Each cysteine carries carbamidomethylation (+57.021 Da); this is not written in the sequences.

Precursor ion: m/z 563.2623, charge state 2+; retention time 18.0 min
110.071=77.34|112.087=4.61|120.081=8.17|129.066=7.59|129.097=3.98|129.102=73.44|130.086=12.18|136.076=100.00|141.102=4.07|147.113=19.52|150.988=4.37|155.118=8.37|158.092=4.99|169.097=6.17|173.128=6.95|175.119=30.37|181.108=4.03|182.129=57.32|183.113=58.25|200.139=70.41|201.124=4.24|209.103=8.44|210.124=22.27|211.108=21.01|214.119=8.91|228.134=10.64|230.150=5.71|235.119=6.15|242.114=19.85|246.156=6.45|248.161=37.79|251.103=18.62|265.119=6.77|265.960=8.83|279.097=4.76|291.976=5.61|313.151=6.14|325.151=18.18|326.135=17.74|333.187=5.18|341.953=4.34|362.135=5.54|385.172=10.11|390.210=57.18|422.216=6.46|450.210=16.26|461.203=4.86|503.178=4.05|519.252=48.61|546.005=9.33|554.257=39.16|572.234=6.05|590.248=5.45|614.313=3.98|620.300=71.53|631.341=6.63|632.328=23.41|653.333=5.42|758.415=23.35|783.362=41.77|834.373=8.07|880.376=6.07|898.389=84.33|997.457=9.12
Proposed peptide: QVDYTEGSAR
Est. probability: 99%
Alternatives: -
PTMs: none
Monoisotopic mass: 1124.5098 Da
Error: +0.2 ppm
Matched intensity: 54%
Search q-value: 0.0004
Residues whose order the peaks leave open: none
Peak labels:
  175.12 y1 +R
  246.16 y2 +A
  333.19 y3 +S
  390.21 y4 +G
  519.25 y5 +E
  620.30 y6 +T
  783.36 y7 +Y
  898.39 y8 +D
  997.46 y9 +V
  228.13 b2 +QV
  880.38 b8
  158.09 y1-NH3
  210.12 b2-H2O
  211.11 b2-NH3
  325.15 b3-H2O
  326.14 b3-NH3
  590.25 b5-NH3
  200.14 a2
  554.26 precursor-H2O 2+
  251.10 int(DY-CO)
  265.12 int(YT)
  279.10 int(DY)
  112.09 Imm-R-NH3
  136.08 Imm-Y

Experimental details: Digestion was done with trypsin. Fragmentation by HCD; spectra measured on Orbitrap Fusion Lumos.